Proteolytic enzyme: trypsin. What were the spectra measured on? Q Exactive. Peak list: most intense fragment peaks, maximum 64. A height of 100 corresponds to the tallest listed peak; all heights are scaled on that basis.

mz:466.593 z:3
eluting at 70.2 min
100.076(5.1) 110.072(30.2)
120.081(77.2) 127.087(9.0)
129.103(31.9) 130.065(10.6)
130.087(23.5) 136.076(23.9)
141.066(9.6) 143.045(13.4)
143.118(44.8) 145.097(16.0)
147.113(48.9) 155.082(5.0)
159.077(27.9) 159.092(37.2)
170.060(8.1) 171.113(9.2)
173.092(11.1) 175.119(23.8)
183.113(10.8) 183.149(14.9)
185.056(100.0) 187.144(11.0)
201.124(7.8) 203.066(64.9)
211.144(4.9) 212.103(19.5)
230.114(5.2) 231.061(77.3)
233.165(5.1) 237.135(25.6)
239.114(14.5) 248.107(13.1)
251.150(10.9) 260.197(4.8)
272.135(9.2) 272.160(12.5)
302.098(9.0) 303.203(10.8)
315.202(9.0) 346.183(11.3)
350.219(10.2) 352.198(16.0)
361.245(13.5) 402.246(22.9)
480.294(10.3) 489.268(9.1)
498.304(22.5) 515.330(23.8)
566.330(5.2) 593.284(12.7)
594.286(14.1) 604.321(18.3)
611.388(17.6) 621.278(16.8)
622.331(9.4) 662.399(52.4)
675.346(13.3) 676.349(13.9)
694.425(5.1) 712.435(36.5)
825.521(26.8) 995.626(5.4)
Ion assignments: 110.072 -> Imm-H | 129.103 -> y1-H2O | 130.087 -> y1-NH3 | 147.113 -> y1 | 203.066 -> a2 | 212.103 -> int. ATG-H2O | 230.114 -> int. ATG | 231.061 -> b2 | 260.197 -> y2 | 272.160 -> int. TGL | 302.098 -> b3 | 352.198 -> int. TLH | 361.245 -> y3 | 480.294 -> y4-H2O | 498.304 -> y4 | 611.388 -> y5 | 694.425 -> y6-H2O | 712.435 -> y6 | 825.521 -> y7 | 995.626 -> y9
Best candidate: DDATGLLTLHTLK (0.99)
Modifications: none
Molecular formula: C61H104N16O21
Theoretical neutral mass: 1396.7562 Da
Share of listed intensity explained: 37%
Backbone bonds with an ion: 10 of 12
Order not shown by the fragments: G5-L6
Another precursor seems to contribute: VHLGQSIFLQVR, 3+, precursor 466.27. Ions: 175.119 -> y1 | 237.135 -> b2 | 350.219 -> b3 | 402.246 -> y3 | 515.330 -> y4 | 622.331 -> b6 | 662.399 -> y5